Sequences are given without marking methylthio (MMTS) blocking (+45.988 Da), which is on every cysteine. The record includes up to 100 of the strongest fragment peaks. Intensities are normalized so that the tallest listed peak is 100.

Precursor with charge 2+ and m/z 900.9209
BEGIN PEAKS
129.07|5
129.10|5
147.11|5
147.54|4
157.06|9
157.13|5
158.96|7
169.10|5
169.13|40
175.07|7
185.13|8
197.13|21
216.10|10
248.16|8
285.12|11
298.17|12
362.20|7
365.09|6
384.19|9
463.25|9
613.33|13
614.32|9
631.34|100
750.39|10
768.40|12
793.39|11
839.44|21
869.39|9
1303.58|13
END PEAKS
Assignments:
m/z 147.11: y1 +K
m/z 248.16: y2 +T
m/z 362.20: y3 +N
m/z 463.25: y4 +T
m/z 631.34: y6 +PA
m/z 768.40: y7 +H
m/z 839.44: y8 +A
m/z 175.07: b2 +SS
m/z 129.10: y1-H2O
m/z 613.33: y6-H2O
m/z 614.32: y6-NH3
m/z 750.39: y7-H2O
m/z 157.06: b2-H2O
m/z 285.12: b3-H2O
m/z 169.10: int(PA)
m/z 169.13: int(PV-CO)
m/z 197.13: int(PV)
m/z 216.10: int(SQ)
m/z 298.17: int(PVT)
m/z 365.09: int(TCN)
m/z 384.19: int(PATN)
Proposed sequence: SSQPVTCNVAHPATNTK, almost certain
Calculated monoisotopic mass: 1799.8295 Da
Mass error: -1.2 ppm
Backbone bonds with an ion: 8 of 16
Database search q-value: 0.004
Termini: one end was not made by the enzyme
Stretches of unproven order: Q3-V9, P12-A13

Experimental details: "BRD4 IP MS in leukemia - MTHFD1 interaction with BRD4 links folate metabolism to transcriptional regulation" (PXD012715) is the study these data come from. Organism of origin: Homo sapiens. Sample details: strain: MV4-11; material: nuclear extract of leukemia cells; treatment: anti-BRD4 pull-down; extract: BRD4 immunopurification, on-bead digest. Digestion was done with trypsin. The fragmentation method was HCD, and the measurements were made on Q Exactive.